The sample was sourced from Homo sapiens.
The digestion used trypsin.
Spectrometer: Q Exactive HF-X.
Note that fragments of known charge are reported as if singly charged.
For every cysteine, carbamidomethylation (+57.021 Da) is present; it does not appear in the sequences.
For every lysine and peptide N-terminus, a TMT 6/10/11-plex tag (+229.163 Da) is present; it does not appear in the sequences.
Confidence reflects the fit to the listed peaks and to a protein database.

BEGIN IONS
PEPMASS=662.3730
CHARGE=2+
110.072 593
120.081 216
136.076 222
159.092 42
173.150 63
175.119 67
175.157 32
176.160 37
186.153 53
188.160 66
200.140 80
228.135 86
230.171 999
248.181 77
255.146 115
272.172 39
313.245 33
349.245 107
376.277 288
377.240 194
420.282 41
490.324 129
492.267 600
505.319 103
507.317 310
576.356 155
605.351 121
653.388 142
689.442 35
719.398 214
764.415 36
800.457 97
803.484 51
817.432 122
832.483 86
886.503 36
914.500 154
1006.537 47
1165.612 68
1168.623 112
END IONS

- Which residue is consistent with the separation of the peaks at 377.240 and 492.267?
  For a gap of 115.027, the match is aspartate (D), with residue mass 115.027.

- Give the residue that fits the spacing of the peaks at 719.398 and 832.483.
  The difference is 113.085, which corresponds to leucine or isoleucine (L/I), residue mass 113.084.

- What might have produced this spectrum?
  FDLPDMK
Estimated confidence: near certain

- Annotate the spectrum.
  y1+	376.277
y2+	507.317
y4+	719.398
y5+	832.483
b1+	377.240
b2+	492.267
b3+	605.351
b5+	817.432
a1+	349.245
imm(F)	120.081
tag ion	230.171